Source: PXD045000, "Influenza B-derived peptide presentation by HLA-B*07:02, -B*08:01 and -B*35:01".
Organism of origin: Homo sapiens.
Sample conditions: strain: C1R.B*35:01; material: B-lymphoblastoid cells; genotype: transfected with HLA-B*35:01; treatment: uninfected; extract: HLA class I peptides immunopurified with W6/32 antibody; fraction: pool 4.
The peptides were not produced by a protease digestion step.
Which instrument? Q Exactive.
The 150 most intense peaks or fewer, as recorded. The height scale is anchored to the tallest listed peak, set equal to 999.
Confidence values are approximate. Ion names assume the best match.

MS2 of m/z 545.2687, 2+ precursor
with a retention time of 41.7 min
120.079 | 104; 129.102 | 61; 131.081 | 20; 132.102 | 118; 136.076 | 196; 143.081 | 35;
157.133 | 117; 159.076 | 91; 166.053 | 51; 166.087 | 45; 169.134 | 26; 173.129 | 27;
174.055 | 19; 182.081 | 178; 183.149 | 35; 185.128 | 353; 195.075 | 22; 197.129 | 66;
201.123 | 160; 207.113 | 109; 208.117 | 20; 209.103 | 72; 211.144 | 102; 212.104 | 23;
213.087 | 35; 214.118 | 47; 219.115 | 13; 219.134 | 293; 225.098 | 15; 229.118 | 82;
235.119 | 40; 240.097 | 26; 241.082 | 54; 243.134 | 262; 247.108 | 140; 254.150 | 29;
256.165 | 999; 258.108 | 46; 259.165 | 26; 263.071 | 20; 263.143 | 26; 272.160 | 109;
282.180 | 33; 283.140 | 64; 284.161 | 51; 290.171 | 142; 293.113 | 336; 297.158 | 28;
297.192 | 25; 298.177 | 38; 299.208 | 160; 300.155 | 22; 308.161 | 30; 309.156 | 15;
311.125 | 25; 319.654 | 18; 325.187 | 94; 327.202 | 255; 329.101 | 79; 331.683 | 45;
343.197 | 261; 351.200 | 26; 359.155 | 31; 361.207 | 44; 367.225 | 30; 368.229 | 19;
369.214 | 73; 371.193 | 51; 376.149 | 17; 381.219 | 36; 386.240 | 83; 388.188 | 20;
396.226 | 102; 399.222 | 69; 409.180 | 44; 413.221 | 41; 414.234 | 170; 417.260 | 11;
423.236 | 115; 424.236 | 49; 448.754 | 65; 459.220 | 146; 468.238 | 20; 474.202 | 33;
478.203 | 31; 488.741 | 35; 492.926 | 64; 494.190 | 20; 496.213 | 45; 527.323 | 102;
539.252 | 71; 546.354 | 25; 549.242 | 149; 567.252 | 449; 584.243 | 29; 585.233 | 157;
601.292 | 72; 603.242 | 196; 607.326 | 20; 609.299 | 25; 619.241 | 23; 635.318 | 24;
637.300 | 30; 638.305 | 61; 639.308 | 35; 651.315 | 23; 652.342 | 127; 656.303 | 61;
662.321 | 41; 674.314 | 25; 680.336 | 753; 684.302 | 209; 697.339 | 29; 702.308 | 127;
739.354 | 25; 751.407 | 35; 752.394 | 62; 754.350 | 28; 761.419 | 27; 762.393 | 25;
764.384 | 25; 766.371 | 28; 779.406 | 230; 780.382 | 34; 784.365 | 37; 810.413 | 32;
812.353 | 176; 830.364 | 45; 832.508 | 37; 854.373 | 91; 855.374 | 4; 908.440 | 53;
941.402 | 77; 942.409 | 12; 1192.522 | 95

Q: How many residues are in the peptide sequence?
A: 10 residues.

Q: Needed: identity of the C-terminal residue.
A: Y, tyrosine.

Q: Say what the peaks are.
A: y_1 = 182.081; y_2 = 311.125; y_7 = 752.394; b_2 = 209.103; b_4 = 409.180; b_5 = 496.213; b_6 = 567.252; b_7 = 680.336; b_8 = 779.406; b_9 = 908.440; y_2-H2O = 293.113; b_5-H2O = 478.203; b_6-H2O = 549.242; b_7-H2O = 662.321; a_6 = 539.252; a_7 = 652.342; a_8 = 751.407; internal SAI-H2O = 254.150; internal SAI = 272.160; internal ASAI = 343.197; internal AEAS = 359.155; imm. Y = 136.076

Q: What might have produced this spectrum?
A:
- HAEASAIVEY - almost certain

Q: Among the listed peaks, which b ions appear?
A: b2, b4, b5, b6, b7, b8 and b9.